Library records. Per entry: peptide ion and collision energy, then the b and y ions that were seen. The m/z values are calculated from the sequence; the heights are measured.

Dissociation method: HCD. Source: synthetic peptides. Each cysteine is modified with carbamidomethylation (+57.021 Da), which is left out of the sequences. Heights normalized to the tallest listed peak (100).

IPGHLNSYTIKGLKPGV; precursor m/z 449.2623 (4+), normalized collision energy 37
118.086	3	y1
175.108	3	y2
211.144	2	b2
268.166	1	b3
272.160	100	y3
349.732	17	y7²⁺
360.195	2	b7²⁺
400.255	27	y4
405.224	19	b4
406.274	2	y8²⁺
456.797	3	y9²⁺
492.251	1	b9²⁺
509.628	6	y14³⁺
513.340	8	y5
528.635	4	y15³⁺
538.329	2	y10²⁺
560.986	3	y16³⁺
570.361	35	y6
581.845	3	y11²⁺
632.352	1	b6
638.867	5	y12²⁺
695.409	4	y13²⁺
698.456	34	y7
763.938	1	y14²⁺
811.540	5	y8
912.588	4	y9
983.495	2	b9
1075.651	1	y10
1162.683	2	y11
1276.726	1	y12

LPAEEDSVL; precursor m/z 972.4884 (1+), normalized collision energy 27
211.144	10	b2
231.170	1	y2
282.181	9	b3
318.202	1	y3
411.224	34	b4
433.229	1	y4
540.266	41	b5
562.272	2	y5
655.293	70	b6
691.314	6	y6
742.325	54	b7
762.352	1	y7
841.394	100	b8
859.404	29	y8

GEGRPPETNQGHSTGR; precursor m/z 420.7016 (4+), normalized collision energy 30
175.119	3	y1
187.071	12	b2
232.140	3	y2
249.127	2	b5²⁺
279.143	10	y5²⁺
307.654	5	y6²⁺
333.188	7	y3
371.683	4	y7²⁺
400.194	3	b4
420.220	79	y4
427.537	6	y12³⁺
428.705	4	y8²⁺
479.228	12	y9²⁺
498.578	100	y14³⁺
541.593	3	y15³⁺
557.279	12	y5
592.276	7	y11²⁺
614.300	21	y6
640.803	12	y12²⁺
742.359	5	y7
938.433	4	b9

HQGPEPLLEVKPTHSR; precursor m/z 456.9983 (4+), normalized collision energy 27
175.119	6	y1
210.603	3	b4²⁺
262.151	2	y2
266.125	14	b2
275.124	9	b5²⁺
299.159	7	y5²⁺
318.510	1	y8³⁺
323.146	37	b3
323.651	17	b6²⁺
356.205	11	y9³⁺
363.206	8	y6²⁺
380.193	1	b7²⁺
399.210	2	y3
412.741	14	y7²⁺
420.199	2	b4
426.251	40	y11³⁺
469.265	2	y12³⁺
477.262	25	y8²⁺
500.258	2	y4
533.804	100	y9²⁺
549.242	90	b5
563.309	3	y15³⁺
590.346	29	y10²⁺
597.310	52	y5
638.872	54	y11²⁺
646.294	3	b6
703.394	1	y12²⁺
725.405	9	y6
759.378	17	b7
824.474	5	y7
953.516	3	y8
1066.600	1	y9

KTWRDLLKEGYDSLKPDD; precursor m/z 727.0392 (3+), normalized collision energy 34
134.045	21	y1
230.150	8	b2
249.072	13	y2
344.182	9	b5²⁺
346.124	100	y3
474.219	14	y4
521.314	9	b8²⁺
585.835	23	b9²⁺
614.346	13	b10²⁺
674.336	11	y6
687.357	21	b5
695.878	10	b11²⁺
753.391	16	b12²⁺
800.441	13	b6
853.449	19	b14²⁺
913.525	35	b7
917.497	19	b15²⁺
1041.620	18	b8

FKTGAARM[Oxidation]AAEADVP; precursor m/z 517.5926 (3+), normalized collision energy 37
116.071	100	y1
215.139	2	y2
276.171	18	b2
377.218	5	b3
440.229	1	b8²⁺
475.747	2	b9²⁺
505.277	1	b5
511.266	4	b10²⁺
575.787	5	b11²⁺
611.306	2	b12²⁺
668.819	6	b13²⁺
732.415	1	b7
950.488	1	b9
1021.525	1	b10
1150.567	1	b11
1336.631	2	b13

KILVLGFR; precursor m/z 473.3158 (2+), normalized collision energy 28
175.119	3	y1
242.186	10	b2
322.187	1	y2
352.726	1	y6²⁺
355.270	5	b3
379.209	12	y3
409.268	1	y7²⁺
454.339	5	b4
492.293	23	y4
567.423	3	b5
591.361	27	y5
624.444	1	b6
704.445	100	y6
771.513	1	b7
817.529	42	y7

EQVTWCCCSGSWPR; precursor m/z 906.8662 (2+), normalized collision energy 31
175.119	5	y1
258.108	61	b2
272.172	44	y2
357.177	15	b3
458.251	15	y3
545.283	3	y4
585.218	7	y9²⁺
602.305	13	y5
678.258	4	y10²⁺
689.337	18	y6
849.367	23	y7
1009.398	65	y8
1169.428	100	y9
1355.481	49	b11
1355.508	49	y10
1456.556	49	y11
1555.624	12	y12

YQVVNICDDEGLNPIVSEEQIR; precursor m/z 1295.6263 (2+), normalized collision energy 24
175.119	15	y1
288.203	6	y2
292.129	22	b2
391.198	29	b3
416.262	10	y3
490.266	14	b4
545.304	13	y4
604.309	10	b5
674.347	12	y5
717.393	29	b6
761.379	100	y6
860.447	34	y7
877.424	5	b7
973.531	3	y8
992.451	5	b8
993.975	1	y17²⁺
1050.997	5	y18²⁺
1070.584	94	y9
1100.531	10	y19²⁺
1107.478	6	b9
1150.065	7	y20²⁺
1184.627	45	y10
1214.095	1	y21²⁺
1236.520	9	b10
1293.542	4	b11
1297.711	6	y11
1354.733	22	y12
1406.626	15	b12
1483.775	9	y13
1520.669	25	b13
1598.802	8	y14
1617.721	1	b14
1713.829	12	y15
1730.805	8	b15
1829.874	15	b16
1873.860	37	y16
1916.906	1	b17
1986.944	7	y17

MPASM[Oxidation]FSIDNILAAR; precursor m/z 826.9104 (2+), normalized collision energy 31
175.119	25	y1
229.101	8	b2
246.156	14	y2
300.138	55	b3
317.193	25	y3
387.170	16	b4
430.277	24	y4
534.205	9	b5
657.404	41	y6
681.273	6	b6
761.390	86	y14²⁺
772.431	43	y7
885.515	38	y8
972.547	100	y9
1119.616	98	y10
1266.651	16	y11
1424.720	17	y13

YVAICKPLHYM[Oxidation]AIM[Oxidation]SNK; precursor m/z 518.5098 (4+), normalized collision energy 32
147.113	27	y1
261.156	8	y2
263.139	42	b2
334.176	11	b3
348.188	14	y3
447.260	3	b4
495.223	26	y4
495.225	26	y8²⁺
542.260	39	y13³⁺
563.755	15	y9²⁺
575.284	2	b14³⁺
579.954	35	y14³⁺
603.633	100	y15³⁺
604.294	66	b15³⁺
607.291	5	b5
608.307	11	y5
620.297	4	y10²⁺
623.326	4	b10²⁺
636.656	35	y16³⁺
668.823	56	y11²⁺
679.344	17	y6
732.362	7	b12²⁺
732.871	30	y12²⁺
812.886	49	y13²⁺
826.380	8	y7
869.428	10	y14²⁺
904.946	5	y15²⁺
905.938	4	b15²⁺
989.443	10	y8
1336.639	5	y11

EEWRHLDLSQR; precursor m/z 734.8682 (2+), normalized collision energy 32
175.119	46	y1
259.092	3	b2
390.210	9	y3
434.735	8	y7²⁺
483.725	10	b7²⁺
503.294	96	y4
512.786	4	y8²⁺
540.267	3	b8²⁺
601.273	20	b4
605.826	100	y9²⁺
618.321	16	y5
647.812	4	b10²⁺
670.347	20	y10²⁺
731.405	18	y6
738.332	6	b5
851.416	7	b6
868.464	43	y7
966.443	71	b7
1079.527	9	b8
1166.559	5	b9
1294.617	15	b10

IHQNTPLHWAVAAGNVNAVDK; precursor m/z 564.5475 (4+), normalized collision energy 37
147.113	38	y1
251.150	67	b2
262.140	53	y2
361.208	26	y3
379.209	16	b3
432.245	31	y4
471.251	51	b8²⁺
546.288	69	y5
564.291	91	b9²⁺
564.804	42	y12²⁺
594.299	11	b5
599.809	100	b10²⁺
645.357	20	y6
649.344	57	b11²⁺
684.862	28	b12²⁺
691.352	7	b6
720.381	10	b13²⁺
748.891	7	b14²⁺
759.400	12	y7
804.436	18	b7
805.913	5	b15²⁺
816.421	14	y8
887.458	6	y9
941.495	16	b8

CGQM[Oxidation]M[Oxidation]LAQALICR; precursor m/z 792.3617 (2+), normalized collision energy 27
175.119	19	y1
335.150	85	y2
346.118	35	b3
448.234	66	y3
493.153	19	b4
561.318	43	y4
619.806	17	y10²⁺
632.355	60	y5
640.189	19	b5
683.836	15	y11²⁺
753.273	17	b6
824.310	21	b7
831.451	100	y7
944.535	46	y8
952.369	10	b8
1023.406	18	b9
1091.570	36	y9
1238.605	17	y10